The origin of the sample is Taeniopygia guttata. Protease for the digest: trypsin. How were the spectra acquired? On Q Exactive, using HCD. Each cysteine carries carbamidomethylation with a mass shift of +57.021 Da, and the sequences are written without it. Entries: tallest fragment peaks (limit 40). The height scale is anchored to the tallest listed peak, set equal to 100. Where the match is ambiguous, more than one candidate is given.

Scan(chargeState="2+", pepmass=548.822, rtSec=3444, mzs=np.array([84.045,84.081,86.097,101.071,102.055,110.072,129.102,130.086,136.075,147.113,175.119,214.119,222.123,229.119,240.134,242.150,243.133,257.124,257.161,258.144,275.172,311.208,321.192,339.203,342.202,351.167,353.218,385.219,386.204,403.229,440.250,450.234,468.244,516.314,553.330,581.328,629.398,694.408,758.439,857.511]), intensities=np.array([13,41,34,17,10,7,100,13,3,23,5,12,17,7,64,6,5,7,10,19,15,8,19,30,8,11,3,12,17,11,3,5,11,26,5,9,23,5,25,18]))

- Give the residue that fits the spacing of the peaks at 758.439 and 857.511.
  For a gap of 99.072, the match is valine (V), with residue mass 99.068.

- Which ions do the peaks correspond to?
  a1 at 84.045, imm(K-NH3) at 84.081, imm(L/I) at 86.097, imm(Q) at 101.071, imm(E) at 102.055, y1-H2O at 129.102, y1-NH3 at 130.086, y1 at 147.113, b2-H2O at 222.123, int(VE) at 229.119, b2 at 240.134, int(LQ) at 242.150, int(EL) at 243.133, int(QQ) at 257.124, y2-H2O at 257.161, y2-NH3 at 258.144, y2 at 275.172, a3 at 311.208, b3-H2O at 321.192, b3 at 339.203, int(VEL) at 342.202, y3-H2O at 385.219, y3-NH3 at 386.204, y3 at 403.229, a4 at 440.250, b4-H2O at 450.234, b4 at 468.244, y4 at 516.314, a5 at 553.330, b5 at 581.328, y5 at 629.398, b6 at 694.408, y6 at 758.439, y7 at 857.511

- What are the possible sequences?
  (pyro)-QKVELLQQK
Confidence: confident

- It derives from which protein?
  Apolipoprotein A-I (B5G357), residues 155 to 163 (shared; other genes: 1).